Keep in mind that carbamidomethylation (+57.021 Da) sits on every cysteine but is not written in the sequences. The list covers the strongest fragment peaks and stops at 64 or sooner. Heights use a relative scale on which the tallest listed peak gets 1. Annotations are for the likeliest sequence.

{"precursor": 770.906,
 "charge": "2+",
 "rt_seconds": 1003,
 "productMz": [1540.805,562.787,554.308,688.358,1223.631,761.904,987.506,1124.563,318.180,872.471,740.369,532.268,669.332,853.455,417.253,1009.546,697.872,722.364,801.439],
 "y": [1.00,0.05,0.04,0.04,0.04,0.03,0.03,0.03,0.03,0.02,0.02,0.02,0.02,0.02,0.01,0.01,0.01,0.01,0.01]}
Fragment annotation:
- b3, 318.180
- b4, 417.253
- y5, 532.268
- b5, 554.308
- y11^2, 562.787
- b6, 669.332
- y7, 688.358
- b7-H2O, 722.364
- b7, 740.369
- p-H2O^2, 761.904
- y8, 801.439
- b8, 853.455
- y9, 872.471
- y10, 987.506
- b10, 1009.546
- y11, 1124.563
- y12, 1223.631
- p, 1540.805
Best match: FGLVHDALGVAQADK, firm, 99%
Formula: C69H109N19O21
Theoretical neutral mass: 1539.8045 Da
Bonds covered: 7 of 14
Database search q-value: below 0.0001
From protein: Periplasmic binding protein (Amuc_1928, B2UNM5)
Position in protein: 201-215
Neutral mass: 1539.797 Da

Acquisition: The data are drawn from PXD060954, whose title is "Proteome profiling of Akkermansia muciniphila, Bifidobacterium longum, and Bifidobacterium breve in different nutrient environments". organism=Akkermansia muciniphila ATCC BAA-835. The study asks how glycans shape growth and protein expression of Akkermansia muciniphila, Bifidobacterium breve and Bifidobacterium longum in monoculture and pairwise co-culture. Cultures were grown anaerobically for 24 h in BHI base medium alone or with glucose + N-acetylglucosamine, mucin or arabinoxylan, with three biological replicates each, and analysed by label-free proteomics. Sample details: strain: ATCC BAA-835; treatment: monoculture; medium: BHI base medium; material: cell pellet; time: 24 h. The digestion used trypsin. Spectra from timsTOF Pro.